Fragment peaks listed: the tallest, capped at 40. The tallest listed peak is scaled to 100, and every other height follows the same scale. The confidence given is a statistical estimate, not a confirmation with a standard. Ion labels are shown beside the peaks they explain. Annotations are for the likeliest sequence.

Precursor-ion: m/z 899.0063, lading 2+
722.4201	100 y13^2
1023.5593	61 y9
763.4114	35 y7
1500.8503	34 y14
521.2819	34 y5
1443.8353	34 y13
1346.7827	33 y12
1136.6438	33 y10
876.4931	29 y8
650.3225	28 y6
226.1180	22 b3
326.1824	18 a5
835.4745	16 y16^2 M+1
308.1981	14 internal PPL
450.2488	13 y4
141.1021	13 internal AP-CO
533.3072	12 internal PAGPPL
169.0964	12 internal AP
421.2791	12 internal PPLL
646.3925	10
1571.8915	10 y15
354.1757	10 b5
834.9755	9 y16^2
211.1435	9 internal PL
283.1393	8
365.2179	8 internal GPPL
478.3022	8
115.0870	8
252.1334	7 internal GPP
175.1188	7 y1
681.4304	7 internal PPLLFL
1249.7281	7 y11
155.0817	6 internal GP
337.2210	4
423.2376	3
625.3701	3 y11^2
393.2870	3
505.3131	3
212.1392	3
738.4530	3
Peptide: GAPAGPPLLFLLEAGAFR
Confidence in the match: 99%
Mods: none; Chemical formula: C86H133N21O21; Explained intensity: 92%; Cleavages seen: 14 of 17; From protein: Neurotrophin-4 (NTF4, P34130); Position in protein: 51-68; Organism: Homo sapiens

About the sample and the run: Derived from Homo sapiens. Proteins were proteolysed with trypsin. For these spectra the fragmentation method was HCD.